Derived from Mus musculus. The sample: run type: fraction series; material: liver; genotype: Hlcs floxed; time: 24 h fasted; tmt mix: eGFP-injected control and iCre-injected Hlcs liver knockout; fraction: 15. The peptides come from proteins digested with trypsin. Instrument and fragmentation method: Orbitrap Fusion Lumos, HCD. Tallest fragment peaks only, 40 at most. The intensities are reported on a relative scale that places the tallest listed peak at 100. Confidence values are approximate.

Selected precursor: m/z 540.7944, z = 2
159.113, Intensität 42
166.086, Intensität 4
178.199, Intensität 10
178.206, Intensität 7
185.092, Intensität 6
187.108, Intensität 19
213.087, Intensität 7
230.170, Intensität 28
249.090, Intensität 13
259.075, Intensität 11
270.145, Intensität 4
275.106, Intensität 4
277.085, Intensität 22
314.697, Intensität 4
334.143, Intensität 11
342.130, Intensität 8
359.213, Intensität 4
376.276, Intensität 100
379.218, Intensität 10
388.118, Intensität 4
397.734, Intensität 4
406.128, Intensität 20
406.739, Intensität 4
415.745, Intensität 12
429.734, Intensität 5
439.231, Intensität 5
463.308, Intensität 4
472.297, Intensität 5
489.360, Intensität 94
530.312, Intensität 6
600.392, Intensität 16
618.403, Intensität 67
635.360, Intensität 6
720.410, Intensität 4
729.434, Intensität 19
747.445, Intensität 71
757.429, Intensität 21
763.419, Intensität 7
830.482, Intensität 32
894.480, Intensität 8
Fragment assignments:
376.28: y1
489.36: y2
618.40: y3
747.45: y4
894.48: y5
187.11: b2
334.14: b3
600.39: y3-H2O
729.43: y4-H2O
830.48: y5-CH4SO
439.23: y5-NH3^2+
270.15: b3-CH4SO
159.11: a2
249.09: int(M(+15.99)E-CO)
259.08: int(M(+15.99)E-H2O)
277.09: int(M(+15.99)E)
388.12: int(M(+15.99)EE-H2O)
406.13: int(M(+15.99)EE)
230.17: whole tag
Putative IDs: {"SVM(+15.99)EELK(+229.16)": "firm"}
Modified residues: oxidation on M3 and a TMT 6/10/11-plex tag on K7; Monoisotopic mass: 1079.5736 Da; Backbone bonds with an ion: 5 of 6; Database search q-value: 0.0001; Residues whose order the peaks leave open: S1-V2